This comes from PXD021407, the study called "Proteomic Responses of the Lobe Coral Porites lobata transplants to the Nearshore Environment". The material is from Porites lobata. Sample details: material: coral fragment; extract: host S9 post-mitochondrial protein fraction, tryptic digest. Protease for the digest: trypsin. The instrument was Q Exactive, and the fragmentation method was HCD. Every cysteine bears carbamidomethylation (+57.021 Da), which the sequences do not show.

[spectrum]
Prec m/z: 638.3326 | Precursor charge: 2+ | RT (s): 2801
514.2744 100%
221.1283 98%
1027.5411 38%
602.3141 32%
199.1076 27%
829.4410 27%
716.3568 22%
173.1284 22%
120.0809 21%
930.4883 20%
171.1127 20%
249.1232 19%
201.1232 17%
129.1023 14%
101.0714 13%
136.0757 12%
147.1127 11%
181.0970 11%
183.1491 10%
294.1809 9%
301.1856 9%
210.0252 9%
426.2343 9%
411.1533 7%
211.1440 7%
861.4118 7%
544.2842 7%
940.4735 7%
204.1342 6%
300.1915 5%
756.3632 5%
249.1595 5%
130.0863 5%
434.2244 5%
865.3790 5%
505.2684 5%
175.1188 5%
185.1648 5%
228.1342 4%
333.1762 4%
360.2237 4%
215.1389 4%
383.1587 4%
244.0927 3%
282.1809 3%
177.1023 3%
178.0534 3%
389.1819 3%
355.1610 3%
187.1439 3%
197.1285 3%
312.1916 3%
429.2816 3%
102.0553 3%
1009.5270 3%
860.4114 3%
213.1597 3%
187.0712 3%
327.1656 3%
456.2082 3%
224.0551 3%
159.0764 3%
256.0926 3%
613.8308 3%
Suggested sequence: TFPTINPATGEK
Probability correct: 99%
Modified residues: none
Elemental formula: C57H90N14O19
Theoretical neutral mass: 1274.6507 Da
Mass error: -0.0 ppm
Share of listed intensity explained: 71%
Bond coverage: 8 of 11
Species: Porites lobata
Measured neutral mass: 1274.651 Da
Residues the ladder does not order: T1-F2, P7-A8, G10-E11
Fragment annotation:
mz,ion
102.0553,immonium E
120.0809,immonium F
129.1023,y1-H2O
130.0863,y1-NH3
147.1127,y1
159.0764,TG internal
171.1127,PT-CO internal
181.0970,PT-H2O internal
187.0712,GE internal
187.1439,TI-CO internal
197.1285,TI-H2O internal
199.1076,PT internal
215.1389,TI internal
221.1283,a2
228.1342,IN internal
249.1232,b2
294.1809,PTI-H2O internal
312.1916,PTI internal
327.1656,PATG internal
333.1762,y3
426.2343,PTIN internal
434.2244,y4
456.2082,PATGE internal
514.2744,y10²⁺
602.3141,y6
716.3568,y7
829.4410,y8
930.4883,y9
1009.5270,y10-H2O
1027.5411,y10